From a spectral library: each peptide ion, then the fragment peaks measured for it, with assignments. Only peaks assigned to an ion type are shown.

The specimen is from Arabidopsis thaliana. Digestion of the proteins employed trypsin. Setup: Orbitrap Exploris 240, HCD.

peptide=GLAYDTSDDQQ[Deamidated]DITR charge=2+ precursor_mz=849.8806
136.076/564(imm. Y) 143.118/801(a2) 171.076/26(internal TS-H2O) 171.113/793(b2) 175.119/144(y1)
185.130/21(internal LA) 189.088/48(internal TS) 207.113/387(internal AY-CO) 217.082/69(internal DT) 235.108/147(internal AY)
242.151/928(b3) 251.104/35(internal YD-CO) 276.168/206(y2) 279.098/173(internal YD) 350.136/216(internal AYD)
377.219/124(a4) 380.147/59(internal YDT) 389.251/162(y3) 405.213/47(b4) 451.184/47(internal AYDT)
492.245/30(a5) 502.227/27(b5-H2O) 504.279/177(y4) 520.244/42(b5) 581.257/27(y10-H2O++)
590.259/48(y10++) 593.297/21(a6) 603.281/21(b6-H2O) 621.293/50(b6) 633.322/141(y5)
638.768/48(y11-H2O++) 720.302/86(y12-H2O++) 729.307/34(y12++) 744.359/48(y6-NH3) 755.824/35(y13-H2O++)
761.381/259(y6) 840.879/51(precursor-H2O++) 876.408/280(y7) 991.433/416(y8) 1060.458/34(y9-H2O)
1078.467/720(y9) 1161.497/47(y10-H2O) 1179.518/754(y10) 1276.532/127(y11-H2O) 1294.542/1000(y11)
1439.592/37(y12-H2O) 1457.607/336(y12) 1528.638/120(y13)
P(correct): 99%

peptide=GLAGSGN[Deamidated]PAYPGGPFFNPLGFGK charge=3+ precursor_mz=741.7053
120.081/720(imm. F) 129.102/224(y1-H2O) 136.076/1000(imm. Y) 143.118/501(a2) 147.113/223(y1)
171.113/316(b2) 186.125/112(y2-H2O) 204.135/270(y2) 212.103/233(internal PGG) 408.226/195(y4)
562.299/115(y10++) 562.803/143(y10++ M+1) 618.364/405(y6) 667.854/304(y13++) 726.344/195(b9)
732.406/223(y7) 879.479/256(y8) 889.413/203(b10) 1123.594/130(y10) 1237.646/118(y12)
1334.698/271(y13)
P(correct): 90%

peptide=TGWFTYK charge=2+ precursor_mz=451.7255
120.081/1000(imm. F) 129.103/969(y1-H2O) 130.087/302(y1-NH3) 131.082/331(a2) 136.076/425(imm. Y)
147.113/637(y1) 159.077/275(b2) 159.092/835(imm. W) 244.109/100(internal GW) 310.176/234(y2)
364.178/159(y5-NH3++) 540.285/81(y4-H2O) 558.294/362(y4) 744.376/230(y5) 801.395/301(y6)
P(correct): 99%